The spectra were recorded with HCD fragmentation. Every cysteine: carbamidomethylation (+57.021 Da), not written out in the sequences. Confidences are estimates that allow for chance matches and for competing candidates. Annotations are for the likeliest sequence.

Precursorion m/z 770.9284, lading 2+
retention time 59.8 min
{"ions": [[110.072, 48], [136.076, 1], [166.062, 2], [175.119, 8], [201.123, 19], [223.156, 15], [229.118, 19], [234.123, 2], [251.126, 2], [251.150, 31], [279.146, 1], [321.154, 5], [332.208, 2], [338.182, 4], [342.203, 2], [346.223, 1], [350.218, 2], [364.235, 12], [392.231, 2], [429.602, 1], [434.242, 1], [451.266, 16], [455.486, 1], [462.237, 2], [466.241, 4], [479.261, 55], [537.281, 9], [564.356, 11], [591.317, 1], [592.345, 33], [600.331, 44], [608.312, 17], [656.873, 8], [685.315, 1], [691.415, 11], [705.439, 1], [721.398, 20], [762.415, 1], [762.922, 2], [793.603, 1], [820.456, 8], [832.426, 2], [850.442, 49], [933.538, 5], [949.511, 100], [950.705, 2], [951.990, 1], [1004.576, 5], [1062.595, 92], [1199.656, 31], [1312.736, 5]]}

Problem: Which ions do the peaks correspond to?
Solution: 175.119 (y1) | 338.182 (y2) | 466.241 (y3) | 537.281 (y4) | 608.312 (y5) | 721.398 (y6) | 850.442 (y7) | 949.511 (y8) | 1062.595 (y9) | 1199.656 (y10) | 600.331 (y10++) | 1312.736 (y11) | 656.873 (y11++) | 229.118 (b2) | 342.203 (b3) | 479.261 (b4) | 592.345 (b5) | 691.415 (b6) | 820.456 (b7) | 933.538 (b8) | 1004.576 (b9) | 321.154 (y2-NH3) | 832.426 (y7-H2O) | 201.123 (a2) | 451.266 (a4) | 762.415 (parent-NH3++) | 223.156 (int(LH-CO)) | 251.150 (int(LH)) | 350.218 (int(HLV)) | 364.235 (int(ILH)) | 110.072 (imm H) | 136.076 (imm Y) | 762.922 (parent-NH3++ M+1)

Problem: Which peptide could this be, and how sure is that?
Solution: DILHLVELAAQYR (firm)